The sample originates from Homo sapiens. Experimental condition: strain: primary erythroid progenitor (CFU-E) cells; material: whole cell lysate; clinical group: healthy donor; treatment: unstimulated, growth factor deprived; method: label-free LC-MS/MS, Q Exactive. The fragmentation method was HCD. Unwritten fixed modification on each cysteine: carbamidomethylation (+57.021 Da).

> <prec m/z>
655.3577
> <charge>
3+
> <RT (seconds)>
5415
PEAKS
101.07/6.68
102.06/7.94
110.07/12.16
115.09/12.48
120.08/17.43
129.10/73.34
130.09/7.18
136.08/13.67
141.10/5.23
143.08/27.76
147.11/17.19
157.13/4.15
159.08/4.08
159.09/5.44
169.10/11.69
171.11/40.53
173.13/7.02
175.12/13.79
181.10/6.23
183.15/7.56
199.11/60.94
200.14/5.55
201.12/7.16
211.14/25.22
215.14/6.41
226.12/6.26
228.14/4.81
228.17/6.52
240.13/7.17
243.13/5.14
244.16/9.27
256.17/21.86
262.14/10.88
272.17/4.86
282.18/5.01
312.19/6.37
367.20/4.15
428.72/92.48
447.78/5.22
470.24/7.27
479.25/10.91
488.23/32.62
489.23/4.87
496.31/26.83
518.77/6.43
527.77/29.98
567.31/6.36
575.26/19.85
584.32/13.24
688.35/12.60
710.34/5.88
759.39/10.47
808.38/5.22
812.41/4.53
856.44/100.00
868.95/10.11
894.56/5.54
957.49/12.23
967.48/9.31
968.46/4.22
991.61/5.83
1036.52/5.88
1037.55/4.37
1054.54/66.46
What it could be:
1) [Carbamyl]-LDQVRAALPTPALSPEDK: 99%
Chemical formula: C85H142N24O29
Share of listed intensity explained: 80%
Bonds covered: 10 of 17
Protein: Tyrosine-protein phosphatase non-receptor type 23 (PTPN23, Q9H3S7)
Protein positions: 533-550
Protein's organism: Homo sapiens
Precursor neutral mass: 1963.051 Da
Peak identities:
101.07 → immonium Q
102.06 → immonium E
115.09 → int. AA-CO
129.10 → a1
130.09 → y1-NH3
141.10 → int. PA-CO
143.08 → int. AA
147.11 → y1
169.10 → int. PA
171.11 → int. PT-CO
173.13 → int. LS-CO
181.10 → int. PT-H2O
183.15 → int. LP-CO
199.11 → int. PT
200.14 → int. QV-CO
201.12 → int. LS
211.14 → int. LP
228.14 → int. QV
256.17 → int. AAL
262.14 → y2
282.18 → int. ALP
312.19 → int. LPT
367.20 → int. PTPA
428.72 → y8^2
470.24 → y9-H2O^2
479.25 → y9^2
488.23 → y4
518.77 → y10-H2O^2
527.77 → y10^2
567.31 → int. PTPALS
575.26 → y5
584.32 → y11^2
688.35 → y6
759.39 → y7
856.44 → y8
957.49 → y9
1036.52 → y10-H2O
1054.54 → y10